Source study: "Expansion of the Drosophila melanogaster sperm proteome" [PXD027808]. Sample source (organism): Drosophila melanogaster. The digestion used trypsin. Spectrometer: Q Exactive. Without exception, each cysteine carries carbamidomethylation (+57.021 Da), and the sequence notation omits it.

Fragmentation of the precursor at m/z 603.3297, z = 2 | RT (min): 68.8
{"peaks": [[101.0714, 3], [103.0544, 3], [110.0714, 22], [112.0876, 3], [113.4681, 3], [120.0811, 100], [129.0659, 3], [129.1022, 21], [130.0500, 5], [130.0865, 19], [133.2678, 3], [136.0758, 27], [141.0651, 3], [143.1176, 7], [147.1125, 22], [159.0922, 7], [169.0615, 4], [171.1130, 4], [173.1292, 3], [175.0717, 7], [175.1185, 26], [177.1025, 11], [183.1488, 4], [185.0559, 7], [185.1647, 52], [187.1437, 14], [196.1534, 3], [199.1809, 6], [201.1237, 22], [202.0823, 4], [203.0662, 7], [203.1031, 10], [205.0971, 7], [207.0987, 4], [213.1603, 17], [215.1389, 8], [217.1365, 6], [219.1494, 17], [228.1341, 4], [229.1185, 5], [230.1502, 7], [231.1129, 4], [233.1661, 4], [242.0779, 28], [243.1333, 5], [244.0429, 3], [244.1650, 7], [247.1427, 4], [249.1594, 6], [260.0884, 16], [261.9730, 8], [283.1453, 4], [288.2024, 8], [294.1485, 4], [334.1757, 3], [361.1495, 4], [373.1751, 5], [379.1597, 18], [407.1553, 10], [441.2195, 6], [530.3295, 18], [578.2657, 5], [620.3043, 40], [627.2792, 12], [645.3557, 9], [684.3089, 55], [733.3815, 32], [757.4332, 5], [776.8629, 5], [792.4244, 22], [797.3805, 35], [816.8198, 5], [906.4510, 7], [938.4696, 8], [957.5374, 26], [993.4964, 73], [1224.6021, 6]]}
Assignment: VLSNFDLEIR, probability 0.99
Molecular formula: C54H88N14O17 | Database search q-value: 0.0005 | Protein match: Probable cytochrome P450 6d5 (Cyp6d5, Q9VFP1) | Protein positions: 470-479 | Protein's organism: Drosophila melanogaster | Measured neutral mass: 1204.645 Da | Residues whose order the peaks leave open: V1-L2, S3-N4, L7-E8
Labelled peaks: 112.09 is imm(R-NH3) | 120.08 is imm(F) | 175.12 is y1 | 185.16 is a2 | 213.16 is b2 | 288.20 is y2 | 530.33 is y4 | 645.36 is y5 | 792.42 is y6 | 993.50 is y8